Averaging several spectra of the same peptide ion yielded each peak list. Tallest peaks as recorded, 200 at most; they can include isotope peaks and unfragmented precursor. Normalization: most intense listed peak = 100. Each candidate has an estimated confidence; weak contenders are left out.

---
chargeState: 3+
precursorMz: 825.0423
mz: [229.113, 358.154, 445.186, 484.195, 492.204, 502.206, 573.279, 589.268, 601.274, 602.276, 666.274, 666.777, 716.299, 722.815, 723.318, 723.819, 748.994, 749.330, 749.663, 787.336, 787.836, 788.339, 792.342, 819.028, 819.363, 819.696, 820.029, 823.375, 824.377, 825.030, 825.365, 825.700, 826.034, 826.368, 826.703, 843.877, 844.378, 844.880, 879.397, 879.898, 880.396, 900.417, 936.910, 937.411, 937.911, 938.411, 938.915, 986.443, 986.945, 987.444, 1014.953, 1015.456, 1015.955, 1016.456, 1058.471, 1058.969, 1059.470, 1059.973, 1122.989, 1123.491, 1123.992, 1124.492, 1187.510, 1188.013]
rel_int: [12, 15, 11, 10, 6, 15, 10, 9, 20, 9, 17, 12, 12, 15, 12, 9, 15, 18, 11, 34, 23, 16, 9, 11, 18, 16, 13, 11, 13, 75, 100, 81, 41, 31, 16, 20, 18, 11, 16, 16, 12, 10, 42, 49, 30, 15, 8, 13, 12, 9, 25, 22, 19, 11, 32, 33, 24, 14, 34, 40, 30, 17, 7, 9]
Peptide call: VEESGVDALEINFSC[Carbamidomethyl]PHGMPER
P(correct): 99%
Modified residues: carbamidomethylation on C15 | Elemental formula: C104H161N29O37S2 | Bond coverage: 14 of 21
Peak assignments: 825.365 = prec^3+i | 825.700 = prec^3+2i | 825.030 = prec^3 | 937.411 = y16^2+i | 936.910 = y16^2 | 826.034 = prec^3+3i | 1123.491 = y20^2+i | 1122.989 = y20^2 | 787.336 = b8 | 1058.969 = y19^2+i | 1058.471 = y19^2 | 937.911 = y16^2+2i | 1123.992 = y20^2+2i | 1014.953 = y18^2 | 1059.470 = y19^2+2i | 1015.456 = y18^2+i | 843.877 = y14^2 | 601.274 = b6 | 1015.955 = y18^2+2i | 844.378 = y14^2+i | 819.363 = prec-H2O^3+i | 749.330 = y20^3+i | 666.274 = y11^2 | 1124.492 = y20^2+3i | 788.339 = b8+i | 879.397 = y15^2 | 879.898 = y15^2+i | 819.696 = prec-H2O^3+2i | 722.815 = y12^2 | 938.411 = y16^2+3i | 502.206 = b5 | 358.154 = b3 | 748.994 = y20^3 | 1059.973 = y19^2+3i | 820.029 = prec-H2O^3+3i | 986.443 = y17^2 | 666.777 = y11^2+i | 716.299 = b7 | 229.113 = b2 | 723.318 = y12^2+i | 880.396 = y15^2+2i | 986.945 = y17^2+i | 844.880 = y14^2+2i | 823.375 = y7 | 819.028 = prec-H2O^3 | 749.663 = y20^3+2i | 445.186 = b4 | 1016.456 = y18^2+3i | 573.279 = a6 | 900.417 = b9 | 484.195 = b5-H2O | 723.819 = y12^2+2i | 987.444 = y17^2+2i | 1188.013 = y21^2+i | 602.276 = b6+i | 589.268 = y5 | 1187.510 = y21^2 | 492.204 = y8^2

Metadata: The sample material stems from Zea mays. How were the ions fragmented? By CID.